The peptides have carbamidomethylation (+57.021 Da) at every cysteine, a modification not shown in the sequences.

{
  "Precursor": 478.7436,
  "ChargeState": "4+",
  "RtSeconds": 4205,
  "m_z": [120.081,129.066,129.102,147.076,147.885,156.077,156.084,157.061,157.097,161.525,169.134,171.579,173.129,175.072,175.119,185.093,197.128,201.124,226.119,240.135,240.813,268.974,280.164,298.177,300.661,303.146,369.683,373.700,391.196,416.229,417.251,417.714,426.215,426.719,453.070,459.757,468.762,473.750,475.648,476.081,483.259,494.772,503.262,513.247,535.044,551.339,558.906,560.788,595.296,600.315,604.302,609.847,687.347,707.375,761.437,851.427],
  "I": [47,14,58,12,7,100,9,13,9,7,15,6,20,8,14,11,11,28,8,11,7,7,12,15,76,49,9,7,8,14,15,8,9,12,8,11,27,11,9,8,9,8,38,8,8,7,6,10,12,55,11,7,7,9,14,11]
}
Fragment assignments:
m/z 156.08: y1 +H
m/z 303.15: y2 +F
m/z 416.23: y3 +I
m/z 503.26: y4 +S
m/z 600.32: y5 +P
m/z 300.66: y5++
m/z 687.35: y6 +S
m/z 707.38: b6
m/z 851.43: b8 +GS
m/z 426.22: b8++
m/z 226.12: b2-H2O
m/z 473.75: b9-H2O++
m/z 560.79: b11-H2O++
m/z 604.30: b12-H2O++
m/z 147.08: internal-SS-CO
m/z 157.06: internal-SS-H2O
m/z 157.10: internal-SP-CO
m/z 173.13: internal-SL-CO
m/z 175.07: internal-SS
m/z 185.09: internal-SP
m/z 201.12: internal-SL
m/z 280.16: internal-PSI-H2O
m/z 298.18: internal-PSI
m/z 120.08: imm F
Putative peptide: DKKSTFGSLSSSSPSIFH 90%
Modifications: none
Chemical formula: C84H130N22O29
Matched intensity: 62%
Bonds covered: 8 of 17
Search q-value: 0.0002
Source protein: Nuclear pore complex protein Nup160 (LOC113501404, A0A7E5WC87)
Protein positions: 137-154
Organism: Trichoplusia ni
Residues whose order the peaks leave open: D1-F6, G7-S8, L9-S12

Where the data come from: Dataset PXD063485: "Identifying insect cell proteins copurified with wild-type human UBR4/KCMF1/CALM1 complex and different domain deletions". The analysed material came from Trichoplusia ni. Human UBR4/KCMF1/CALM1 E4 ubiquitin ligase complexes (wild type and deletions of the KCMF1 ZZ-DZB domain, the UBR4 BS2 domain or the UBR4 UBL domain) were purified from insect cells. LC-MS identified insect proteins that copurify with the complexes, looking for proteins lost on domain deletion. Digests with three proteases were used to map the native N-termini of the copurified proteins. Each run is a combined search result covering several complex variants. Conditions of this sample: strain: High Five cells; material: purified recombinant human UBR4/KCMF1/CALM1 complex with copurified insect proteins; extract: HisTrap affinity and size-exclusion purification. For digestion, Asp-N was used. Instrument: Orbitrap Exploris 480, HCD.